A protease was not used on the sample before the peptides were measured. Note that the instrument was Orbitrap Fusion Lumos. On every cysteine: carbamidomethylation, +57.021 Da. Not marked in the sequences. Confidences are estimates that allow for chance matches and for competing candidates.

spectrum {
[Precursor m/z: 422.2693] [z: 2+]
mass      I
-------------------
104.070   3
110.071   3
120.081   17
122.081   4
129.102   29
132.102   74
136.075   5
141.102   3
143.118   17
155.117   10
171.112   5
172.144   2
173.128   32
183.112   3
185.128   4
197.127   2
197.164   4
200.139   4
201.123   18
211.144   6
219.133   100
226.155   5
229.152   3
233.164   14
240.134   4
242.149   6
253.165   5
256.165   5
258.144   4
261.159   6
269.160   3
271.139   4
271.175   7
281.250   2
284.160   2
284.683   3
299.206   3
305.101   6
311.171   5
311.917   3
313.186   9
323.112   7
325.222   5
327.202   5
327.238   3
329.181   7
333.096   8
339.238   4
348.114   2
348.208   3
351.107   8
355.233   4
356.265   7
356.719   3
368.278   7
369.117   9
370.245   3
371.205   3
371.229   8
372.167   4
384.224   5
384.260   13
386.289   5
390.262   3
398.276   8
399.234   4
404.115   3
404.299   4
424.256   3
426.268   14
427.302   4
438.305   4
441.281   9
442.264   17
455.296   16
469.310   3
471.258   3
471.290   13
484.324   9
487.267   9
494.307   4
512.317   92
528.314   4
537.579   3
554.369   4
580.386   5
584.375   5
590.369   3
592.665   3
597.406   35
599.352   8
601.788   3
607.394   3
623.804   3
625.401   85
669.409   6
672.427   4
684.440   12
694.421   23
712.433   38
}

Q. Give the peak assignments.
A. 132.102 [y1], 143.118 [int GL-CO], 171.112 [int GL], 172.144 [a2], 183.112 [b2-NH3], 185.128 [int AL], 200.139 [b2], 201.123 [y2-H2O], 219.133 [y2], 240.134 [int GLS-H2O], 242.149 [int LAG], 253.165 [b3-H2O], 256.165 [int AAL], 258.144 [int GLS], 271.175 [b3], 313.186 [int ALAG], 327.202 [int AALA], 329.181 [int AGLS], 348.208 [b8-NH3++], 355.233 [int LAGL], 356.265 [a4], 356.719 [b8++], 371.229 [y4-H2O], 384.260 [b4], 427.302 [a5], 442.264 [y5-H2O], 455.296 [b5], 484.324 [a6], 494.307 [b6-H2O], 512.317 [b6], 597.406 [a7], 607.394 [b7-H2O], 625.401 [b7], 684.440 [a8], 694.421 [b8-H2O], 712.433 [b8]

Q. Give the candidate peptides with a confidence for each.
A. KAALAGLSL
Posterior probability: 99%